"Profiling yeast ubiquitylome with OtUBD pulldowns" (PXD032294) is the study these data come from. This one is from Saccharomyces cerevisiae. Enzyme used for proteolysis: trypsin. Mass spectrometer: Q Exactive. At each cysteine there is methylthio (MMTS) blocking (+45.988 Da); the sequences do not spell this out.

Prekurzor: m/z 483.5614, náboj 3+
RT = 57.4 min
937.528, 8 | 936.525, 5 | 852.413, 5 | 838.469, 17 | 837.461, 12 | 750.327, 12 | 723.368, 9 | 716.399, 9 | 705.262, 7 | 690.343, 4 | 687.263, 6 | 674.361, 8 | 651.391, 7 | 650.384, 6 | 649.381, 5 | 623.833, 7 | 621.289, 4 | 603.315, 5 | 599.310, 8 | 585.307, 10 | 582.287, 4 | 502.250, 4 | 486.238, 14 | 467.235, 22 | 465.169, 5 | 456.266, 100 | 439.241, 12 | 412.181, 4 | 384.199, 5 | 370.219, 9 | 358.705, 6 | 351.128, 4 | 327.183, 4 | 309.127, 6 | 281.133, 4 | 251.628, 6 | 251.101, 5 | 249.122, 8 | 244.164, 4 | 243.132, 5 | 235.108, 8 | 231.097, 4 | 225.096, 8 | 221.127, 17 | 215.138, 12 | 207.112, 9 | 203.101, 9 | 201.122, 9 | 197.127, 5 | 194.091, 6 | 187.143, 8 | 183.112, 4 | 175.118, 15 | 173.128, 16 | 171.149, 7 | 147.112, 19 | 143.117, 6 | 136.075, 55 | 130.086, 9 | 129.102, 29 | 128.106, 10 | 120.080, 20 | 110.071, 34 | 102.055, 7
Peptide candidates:
- YDTIEHSPEMVK (very likely, 90%)
Calculated mass: 1447.6653 Da
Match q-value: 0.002
Source protein: Zinc-regulated GTPase metalloprotein activator 1 (ZNG1, P53729)
Position in protein: 246-257
Observed mass: 1447.662 Da
Peak identities:
m/z 136.075: immonium Y
m/z 110.071: immonium H
m/z 129.102: y1-H2O
m/z 147.112: y1
m/z 585.307: y5-H2O
m/z 130.086: y1-NH3
m/z 102.055: immonium E
m/z 251.101: a2
m/z 603.315: y5
m/z 690.343: y6